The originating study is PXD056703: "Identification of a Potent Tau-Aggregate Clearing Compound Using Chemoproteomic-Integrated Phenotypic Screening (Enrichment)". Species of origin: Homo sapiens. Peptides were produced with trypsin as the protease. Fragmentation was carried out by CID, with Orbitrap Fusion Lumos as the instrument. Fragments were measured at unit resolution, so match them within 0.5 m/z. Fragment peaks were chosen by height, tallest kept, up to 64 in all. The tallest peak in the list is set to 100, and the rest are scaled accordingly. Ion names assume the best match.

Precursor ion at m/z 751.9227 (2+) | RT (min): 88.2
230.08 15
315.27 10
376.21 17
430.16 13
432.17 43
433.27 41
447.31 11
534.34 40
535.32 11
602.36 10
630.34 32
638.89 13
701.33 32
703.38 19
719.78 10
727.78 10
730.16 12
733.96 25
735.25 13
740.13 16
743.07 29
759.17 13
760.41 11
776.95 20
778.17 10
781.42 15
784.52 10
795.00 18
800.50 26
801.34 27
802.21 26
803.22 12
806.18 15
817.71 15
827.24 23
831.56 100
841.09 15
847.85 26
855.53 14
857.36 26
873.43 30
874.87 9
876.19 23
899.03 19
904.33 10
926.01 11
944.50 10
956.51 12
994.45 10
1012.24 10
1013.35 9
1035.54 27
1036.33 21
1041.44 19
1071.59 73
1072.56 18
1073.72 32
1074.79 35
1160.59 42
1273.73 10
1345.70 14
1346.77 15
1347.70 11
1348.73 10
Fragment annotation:
b9: 1071.59
y4: 432.17
y12: 1160.59
b4: 630.34
b5: 701.33
y11: 1073.72
y9: 873.43
parent-H2O^2+: 743.07
b6: 800.50
b7: 857.36
y7: 703.38
b9 isotope: 1072.56
b2: 430.16
b8: 956.51
a1: 315.27
a4: 602.36
Candidate: [TMT6plex]-ISAEAVGVDISGR (0.99)
Modifications: a TMT 6/10/11-plex tag on the N-terminus
Elemental formula: C61[13C]4H112N17[15N]O22
Monoisotopic mass: 1501.8303 Da
Bonds covered: 8 of 12
From protein: Centrosomal protein of 44 kDa (CEP44, Q9C0F1)
Residues: 151-163
Measured neutral mass: 1501.831 Da